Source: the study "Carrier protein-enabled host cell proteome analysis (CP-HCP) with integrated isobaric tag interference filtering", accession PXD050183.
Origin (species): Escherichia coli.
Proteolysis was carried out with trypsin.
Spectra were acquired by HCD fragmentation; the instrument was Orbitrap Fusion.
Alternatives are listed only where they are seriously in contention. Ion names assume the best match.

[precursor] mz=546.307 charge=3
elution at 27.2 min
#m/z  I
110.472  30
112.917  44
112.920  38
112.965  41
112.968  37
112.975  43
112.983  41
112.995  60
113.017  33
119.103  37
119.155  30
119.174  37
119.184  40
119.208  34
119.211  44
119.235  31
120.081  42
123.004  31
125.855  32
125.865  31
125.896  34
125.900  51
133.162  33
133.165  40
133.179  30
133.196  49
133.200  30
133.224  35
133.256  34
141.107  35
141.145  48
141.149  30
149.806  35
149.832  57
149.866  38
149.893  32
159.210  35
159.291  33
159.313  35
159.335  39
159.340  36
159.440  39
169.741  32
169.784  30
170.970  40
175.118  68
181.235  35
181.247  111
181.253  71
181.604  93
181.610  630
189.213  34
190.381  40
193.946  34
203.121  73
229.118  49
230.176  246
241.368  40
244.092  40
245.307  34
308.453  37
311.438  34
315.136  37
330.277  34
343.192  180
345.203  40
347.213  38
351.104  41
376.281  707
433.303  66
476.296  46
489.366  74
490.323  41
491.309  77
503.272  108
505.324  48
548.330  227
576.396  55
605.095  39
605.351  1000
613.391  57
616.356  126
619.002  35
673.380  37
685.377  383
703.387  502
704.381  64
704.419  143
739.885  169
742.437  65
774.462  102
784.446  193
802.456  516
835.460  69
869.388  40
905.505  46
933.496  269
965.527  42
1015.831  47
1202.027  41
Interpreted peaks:
y1 +K[TMT6plex]: 376.281
y2 +D: 491.309
y3 +G: 548.330
y4 +G: 605.351
y5 +V: 704.419
y6 +M: 835.460
b1 +[TMT6plex]-D: 345.203
b3 +GT: 503.272
b4 +L: 616.356
b5 +S: 703.387
b6 +V: 802.456
b7 +M: 933.496
b5-H2O: 685.377
b6-H2O: 784.446
a6: 774.462
a7: 905.505
Possible identities:
  [TMT6plex]-DGTLSVMVGGDK[TMT6plex] (very strong)
Chemical formula: C64[13C]8H123N15[15N]2O23S
Intensity explained: 49%
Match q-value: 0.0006
From protein: 2-hydroxy-3-oxopropionate reductase (garR, P0ABQ2)
Species: Escherichia coli
Cleavage: one end was not made by the enzyme
Stretches of unproven order: G2-T3